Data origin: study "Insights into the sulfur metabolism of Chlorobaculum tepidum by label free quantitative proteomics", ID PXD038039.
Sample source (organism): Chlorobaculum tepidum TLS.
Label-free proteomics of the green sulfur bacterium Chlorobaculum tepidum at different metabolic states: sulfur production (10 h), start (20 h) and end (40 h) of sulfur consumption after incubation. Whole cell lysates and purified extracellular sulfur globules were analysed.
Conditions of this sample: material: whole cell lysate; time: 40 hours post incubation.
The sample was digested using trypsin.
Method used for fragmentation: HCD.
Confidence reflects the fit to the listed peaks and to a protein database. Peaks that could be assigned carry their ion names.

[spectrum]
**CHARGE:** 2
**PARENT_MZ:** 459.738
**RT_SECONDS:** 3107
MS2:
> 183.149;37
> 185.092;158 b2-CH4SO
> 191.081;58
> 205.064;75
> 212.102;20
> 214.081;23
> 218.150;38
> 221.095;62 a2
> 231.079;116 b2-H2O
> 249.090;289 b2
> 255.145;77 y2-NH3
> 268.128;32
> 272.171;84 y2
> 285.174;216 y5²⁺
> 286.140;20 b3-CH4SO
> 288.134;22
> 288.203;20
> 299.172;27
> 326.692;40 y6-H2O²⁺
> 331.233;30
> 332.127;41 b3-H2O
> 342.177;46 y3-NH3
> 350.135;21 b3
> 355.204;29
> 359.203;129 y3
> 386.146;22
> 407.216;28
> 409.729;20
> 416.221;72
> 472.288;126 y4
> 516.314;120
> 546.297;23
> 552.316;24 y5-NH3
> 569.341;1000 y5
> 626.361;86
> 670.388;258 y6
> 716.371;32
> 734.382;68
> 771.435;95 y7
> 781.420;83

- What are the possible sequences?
  M(+15.99)TTPLSPR [99%]